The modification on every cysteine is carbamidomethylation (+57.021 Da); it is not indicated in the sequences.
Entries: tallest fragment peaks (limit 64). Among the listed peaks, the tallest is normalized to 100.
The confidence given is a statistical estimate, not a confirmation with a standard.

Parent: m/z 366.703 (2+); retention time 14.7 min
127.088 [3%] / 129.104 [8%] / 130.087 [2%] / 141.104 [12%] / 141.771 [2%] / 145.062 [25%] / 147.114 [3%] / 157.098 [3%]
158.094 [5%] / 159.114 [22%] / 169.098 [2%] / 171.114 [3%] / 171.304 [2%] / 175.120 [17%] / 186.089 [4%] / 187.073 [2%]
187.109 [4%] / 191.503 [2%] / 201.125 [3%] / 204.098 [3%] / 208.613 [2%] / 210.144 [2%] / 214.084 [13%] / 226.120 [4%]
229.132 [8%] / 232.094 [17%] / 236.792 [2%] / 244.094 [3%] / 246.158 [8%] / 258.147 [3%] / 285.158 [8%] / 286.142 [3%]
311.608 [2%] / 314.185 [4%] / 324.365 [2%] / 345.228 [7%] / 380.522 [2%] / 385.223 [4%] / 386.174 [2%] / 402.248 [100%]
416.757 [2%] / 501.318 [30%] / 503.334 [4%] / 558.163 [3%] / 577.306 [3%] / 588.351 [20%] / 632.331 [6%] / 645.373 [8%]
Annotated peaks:
175.120	y1 +R
246.158	y2 +A
345.228	y3 +V
402.248	y4 +G
501.318	y5 +V
588.351	y6 +S
645.373	y7 +G
145.062	b2 +SG
232.094	b3 +S
158.094	y1-NH3
229.132	y2-NH3
385.223	y4-NH3
314.185	y7-H2O²⁺
214.084	b3-H2O
204.098	a3
129.104	internal VG-CO
157.098	internal VG
159.114	internal SV-CO
169.098	internal SV-H2O
171.114	internal VA
187.109	internal SV
Likeliest peptide: SGSVGVAR
Match probability: 99%
Close rivals: nothing close
Bond coverage: 7 of 7; Organism: Trichoplusia ni; Order not shown by the fragments: none

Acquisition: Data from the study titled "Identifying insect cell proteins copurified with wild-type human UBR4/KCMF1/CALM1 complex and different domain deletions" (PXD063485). The sample was obtained from Trichoplusia ni. Proteolysis: trypsin. The fragmentation method was HCD, and the measurements were made on Orbitrap Exploris 480.